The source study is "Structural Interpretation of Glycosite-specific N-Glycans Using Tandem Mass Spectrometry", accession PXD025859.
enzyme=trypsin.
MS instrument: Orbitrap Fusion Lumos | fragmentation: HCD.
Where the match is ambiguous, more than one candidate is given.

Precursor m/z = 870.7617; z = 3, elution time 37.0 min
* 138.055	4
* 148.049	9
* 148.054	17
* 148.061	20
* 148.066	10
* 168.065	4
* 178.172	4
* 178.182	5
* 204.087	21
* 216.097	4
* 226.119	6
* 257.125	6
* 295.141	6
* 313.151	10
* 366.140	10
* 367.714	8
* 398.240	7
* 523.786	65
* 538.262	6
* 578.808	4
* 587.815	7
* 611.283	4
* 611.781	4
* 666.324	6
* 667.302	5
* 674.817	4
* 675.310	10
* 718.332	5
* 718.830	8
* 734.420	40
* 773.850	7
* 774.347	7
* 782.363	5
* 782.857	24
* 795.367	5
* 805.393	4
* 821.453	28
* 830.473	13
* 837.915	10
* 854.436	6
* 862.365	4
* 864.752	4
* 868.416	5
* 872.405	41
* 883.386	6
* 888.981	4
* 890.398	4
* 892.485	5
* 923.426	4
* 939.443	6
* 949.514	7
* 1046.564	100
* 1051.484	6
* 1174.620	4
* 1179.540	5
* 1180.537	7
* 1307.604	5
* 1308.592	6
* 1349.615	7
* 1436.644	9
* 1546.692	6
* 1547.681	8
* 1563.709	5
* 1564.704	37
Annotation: 398.24 (y4), 734.42 (y8), 367.71 (y8 2+), 821.45 (y9), 892.49 (y10), 949.51 (y11), 1046.56 (y12), 523.79 (y12 2+), 1174.62 (y13), 587.82 (y13 2+), 216.10 (b3), 313.15 (b4), 538.26 (b6), 666.32 (b7), 795.37 (b8), 923.43 (b9), 1051.48 (b10), 1179.54 (b11), 1307.60 (b12), 1563.71 (b14), 578.81 (y13-H2O 2+), 295.14 (b4-H2O), 1546.69 (b14-NH3), 864.75 (p-NH3 3+), 226.12 (int PQ), 257.13 (int QQ), 611.28 (int PQQQ[Deamidated]Q), 1180.54 (b11 iso1), 1564.70 (b14 iso1)
Likeliest peptide: GGTPPQQQ[Deamidated]QQQQQQPGASPPAAPGPK isolated at M+1
How sure: doubtful
Other possibilities: GGTPPQQQ[Deamidated]QQQQ[Deamidated]QQPGASPPAAPGPK - doubtful; GGTPPQQ[Deamidated]QQQQQ[Deamidated]QQPGASPPAAPGPK - doubtful; GGTPPQQQ[Deamidated]QQQQQ[Deamidated]QPGASPPAAPGPK - doubtful
Observed mass: 2609.263 Da (M+1 peak)